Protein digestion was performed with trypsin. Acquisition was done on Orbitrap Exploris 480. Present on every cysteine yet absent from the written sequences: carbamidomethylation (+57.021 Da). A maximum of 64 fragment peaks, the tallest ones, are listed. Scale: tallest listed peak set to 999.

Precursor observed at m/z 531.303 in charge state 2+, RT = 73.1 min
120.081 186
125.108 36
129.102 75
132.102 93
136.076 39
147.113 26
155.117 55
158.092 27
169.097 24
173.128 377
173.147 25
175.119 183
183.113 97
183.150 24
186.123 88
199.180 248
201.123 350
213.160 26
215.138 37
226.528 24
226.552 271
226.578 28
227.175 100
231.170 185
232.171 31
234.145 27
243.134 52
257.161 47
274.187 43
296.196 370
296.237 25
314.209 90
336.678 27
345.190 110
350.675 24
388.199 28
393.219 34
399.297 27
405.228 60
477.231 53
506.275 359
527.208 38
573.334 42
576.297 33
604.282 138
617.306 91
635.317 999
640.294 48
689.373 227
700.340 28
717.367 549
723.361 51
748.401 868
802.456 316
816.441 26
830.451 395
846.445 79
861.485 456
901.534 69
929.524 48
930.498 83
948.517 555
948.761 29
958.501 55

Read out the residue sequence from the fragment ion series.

A precursor at m/z 531.303 with charge 2+ means a neutral mass of 1060.591 Da.

y series read C-terminus first; origin at water plus a proton (19.018):
y1 175.119: +156.101 = R
y2 274.187: +99.068 = V
y3 405.228: +131.041 = M
y4 506.275: +101.047 = T
y5 635.317: +129.042 = E
y6 748.401: +113.084 = L/I
y7 861.485: +113.084 = L/I
y8 948.517: +87.032 = S
Remainder from the last y ion to MH+: 113.08 = L/I

Take a proton (1.007) as the start and read the b series from the N-terminus:
b2 201.123: +200.116 = a gap that could be L/I + S, or T + V
b3 314.209: +113.086 = L/I

The peptide in the match is LSLIETMVR, at 1060.595 Da by calculation. The mass differences alone cannot distinguish L from I.

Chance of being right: 99%
Fragment annotation: y1 175.119, y2 274.187, y3 405.228, y4 506.275, y5 635.317, y6 748.401, y7 861.485, y8 948.517, b2 201.123, b3 314.209, y1-NH3 158.092, y2-NH3 257.161, y3-NH3 388.199, y5-H2O 617.306, y8-H2O 930.498, b2-H2O 183.113, b3-H2O 296.196, a2 173.128, int(LI-CO) 199.180, int(IE-CO) 215.138, int(LI) 227.175, int(IE) 243.134